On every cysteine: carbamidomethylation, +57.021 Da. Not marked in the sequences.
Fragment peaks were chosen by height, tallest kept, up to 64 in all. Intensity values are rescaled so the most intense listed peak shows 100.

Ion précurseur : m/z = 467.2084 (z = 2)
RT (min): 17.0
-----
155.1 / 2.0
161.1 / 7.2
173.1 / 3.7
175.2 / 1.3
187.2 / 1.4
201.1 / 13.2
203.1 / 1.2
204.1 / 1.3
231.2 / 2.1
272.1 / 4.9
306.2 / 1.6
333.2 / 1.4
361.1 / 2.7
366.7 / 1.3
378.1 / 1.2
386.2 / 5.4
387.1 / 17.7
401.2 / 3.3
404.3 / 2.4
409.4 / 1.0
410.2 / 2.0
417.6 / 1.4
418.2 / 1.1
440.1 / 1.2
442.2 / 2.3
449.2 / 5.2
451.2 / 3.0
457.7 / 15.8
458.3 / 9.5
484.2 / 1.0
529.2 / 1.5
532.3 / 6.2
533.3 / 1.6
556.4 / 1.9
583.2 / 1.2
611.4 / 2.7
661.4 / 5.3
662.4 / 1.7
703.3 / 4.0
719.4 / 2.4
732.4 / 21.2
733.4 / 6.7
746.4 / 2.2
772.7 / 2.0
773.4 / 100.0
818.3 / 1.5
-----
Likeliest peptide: EAAEEEQK (very likely, 95%)
PTMs: none
Theoretical neutral mass: 932.4087 Da
Error: -6.9 ppm
From protein: J domain-containing protein (AB1Y20_010404, A0AB34IR00)
Observed mass: 932.402 Da
Peaks accounted for: 404.3: y3 +EQK | 201.1: b2 +EA | 272.1: b3 +A | 401.2: b4 +E | 386.2: y3-18 | 387.1: y3-17 | 173.1: a2 | 457.7: precursor-18^2+

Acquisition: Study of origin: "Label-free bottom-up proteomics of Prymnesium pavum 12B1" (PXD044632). In terms of species, the sample is from Prymnesium parvum. Conditions of this sample: strain: 12B1; material: lyophilized cell pellet; extract: tryptic peptides (urea/SDS lysate). Peptides were produced with trypsin as the protease. The mass spectrometer used was Orbitrap Fusion, with CID as the fragmentation method. MS2 resolution: low (0.5 m/z tolerance).